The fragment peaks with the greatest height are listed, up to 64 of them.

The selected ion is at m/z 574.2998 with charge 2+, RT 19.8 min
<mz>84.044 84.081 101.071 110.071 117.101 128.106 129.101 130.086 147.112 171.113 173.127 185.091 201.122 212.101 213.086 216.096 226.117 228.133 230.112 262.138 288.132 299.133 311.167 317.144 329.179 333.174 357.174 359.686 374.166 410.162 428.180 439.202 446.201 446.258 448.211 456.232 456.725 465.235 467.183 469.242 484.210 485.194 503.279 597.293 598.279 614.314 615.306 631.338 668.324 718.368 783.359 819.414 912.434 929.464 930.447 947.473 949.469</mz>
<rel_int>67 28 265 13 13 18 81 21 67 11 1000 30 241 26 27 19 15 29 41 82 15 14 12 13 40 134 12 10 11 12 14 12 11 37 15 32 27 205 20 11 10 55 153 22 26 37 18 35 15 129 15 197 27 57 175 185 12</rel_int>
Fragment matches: {"173.127": "a2", "101.071": "imm. Q", "201.122": "b2", "465.235": "y9-H2O²⁺", "819.414": "y8", "947.473": "y9", "930.447": "y9-NH3", "503.279": "y5", "333.174": "y3", "718.368": "y7", "262.138": "y2", "129.101": "y1-H2O", "84.044": "imm. Q-NH3", "147.112": "y1", "929.464": "y9-H2O", "230.112": "int(QT)", "329.179": "b3", "614.314": "y6-NH3", "446.258": "y4", "631.338": "y6", "228.133": "int(VQ)", "84.081": "imm. K-NH3", "212.101": "int(QT-H2O)", "130.086": "y1-NH3", "216.096": "int(SQ)", "299.133": "int(QTS-H2O)", "317.144": "int(QTS)", "357.174": "int(GLAD)", "311.167": "b3-H2O", "374.166": "int(TSQG)", "171.113": "int(GL)", "359.686": "y7²⁺"}
Potential peptides:
* TVQTSQGLADK (confidence 0.99)
Elemental formula: C47H82N14O19 | Monoisotopic mass: 1146.5881 Da | Error: -2.6 ppm | Intensity explained: 88% | Bond coverage: 9 of 10 | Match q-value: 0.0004 | Protein: Multifunctional protein CAD (CAD, P27708) | Residues the ladder does not order: T1-V2

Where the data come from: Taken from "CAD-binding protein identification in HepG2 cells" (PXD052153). The material is from Homo sapiens. Experimental condition: strain: HepG2; material: cell lysate; genotype: stable expression of FLAG-tagged CAD; treatment: pull-down with bait FLAG-CAD; extract: anti-FLAG M2 affinity purification, on-bead tryptic digest. The proteins had been digested by trypsin. The instrument was Q Exactive, and the fragmentation method was HCD.